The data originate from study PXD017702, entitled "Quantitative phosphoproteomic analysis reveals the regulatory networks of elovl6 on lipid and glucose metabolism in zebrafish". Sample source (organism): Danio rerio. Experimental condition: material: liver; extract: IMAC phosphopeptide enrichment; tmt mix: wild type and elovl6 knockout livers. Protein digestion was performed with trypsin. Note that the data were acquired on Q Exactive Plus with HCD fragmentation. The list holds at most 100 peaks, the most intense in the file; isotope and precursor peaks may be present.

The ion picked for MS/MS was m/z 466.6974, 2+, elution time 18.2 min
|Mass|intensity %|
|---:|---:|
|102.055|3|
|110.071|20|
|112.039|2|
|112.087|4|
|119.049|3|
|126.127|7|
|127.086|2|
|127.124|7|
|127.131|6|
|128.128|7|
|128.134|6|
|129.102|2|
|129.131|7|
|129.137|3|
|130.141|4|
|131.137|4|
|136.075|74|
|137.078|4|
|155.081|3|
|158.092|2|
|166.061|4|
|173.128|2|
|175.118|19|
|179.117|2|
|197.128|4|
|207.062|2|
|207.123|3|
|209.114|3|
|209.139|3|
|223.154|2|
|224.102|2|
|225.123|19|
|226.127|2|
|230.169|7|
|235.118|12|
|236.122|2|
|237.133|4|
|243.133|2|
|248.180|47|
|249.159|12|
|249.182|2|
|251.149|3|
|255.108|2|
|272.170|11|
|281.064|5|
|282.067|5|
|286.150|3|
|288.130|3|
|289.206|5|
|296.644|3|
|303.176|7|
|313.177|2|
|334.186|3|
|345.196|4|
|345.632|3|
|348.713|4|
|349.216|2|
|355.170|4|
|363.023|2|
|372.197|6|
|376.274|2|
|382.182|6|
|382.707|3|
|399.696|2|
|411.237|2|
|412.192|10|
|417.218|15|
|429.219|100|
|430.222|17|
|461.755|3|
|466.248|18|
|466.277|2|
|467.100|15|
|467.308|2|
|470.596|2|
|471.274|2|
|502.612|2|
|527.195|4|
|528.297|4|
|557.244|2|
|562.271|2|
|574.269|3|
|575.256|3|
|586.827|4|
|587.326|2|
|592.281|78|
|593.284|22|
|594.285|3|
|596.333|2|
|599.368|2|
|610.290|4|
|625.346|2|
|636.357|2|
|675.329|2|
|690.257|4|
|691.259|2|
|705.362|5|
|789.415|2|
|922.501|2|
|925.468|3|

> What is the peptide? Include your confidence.
[Acetyl]-SLYGS[Phospho]QR (confident)

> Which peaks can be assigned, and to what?
175.118 y1 | 303.176 y2 | 527.195 y4 | 690.257 y5 | 345.632 y5^2 | 243.133 b2 | 158.092 y1-17 | 286.150 y2-17 | 372.197 y3-98 | 429.219 y4-98 | 592.281 y5-98 | 296.644 y5-98^2 | 705.362 y6-98 | 225.123 b2-18 | 102.055 a1 | 112.087 imm. R-17 | 136.075 imm. Y | 126.127 reporter ion | 127.124 reporter ion | 127.131 reporter ion | 128.128 reporter ion | 128.134 reporter ion | 129.131 reporter ion | 129.137 reporter ion | 130.141 reporter ion | 131.137 reporter ion | 137.078 imm. Y M+1 | 226.127 b2-18 M+1 | 430.222 y4-98 M+1 | 593.284 y5-98 M+1 | 594.285 y5-98 M+2 | 691.259 y5 M+1

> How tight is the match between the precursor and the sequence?
Theory gives m/z 466.6973; the error is then +0.2 ppm.

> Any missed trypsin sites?
There are none.

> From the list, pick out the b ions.
b2.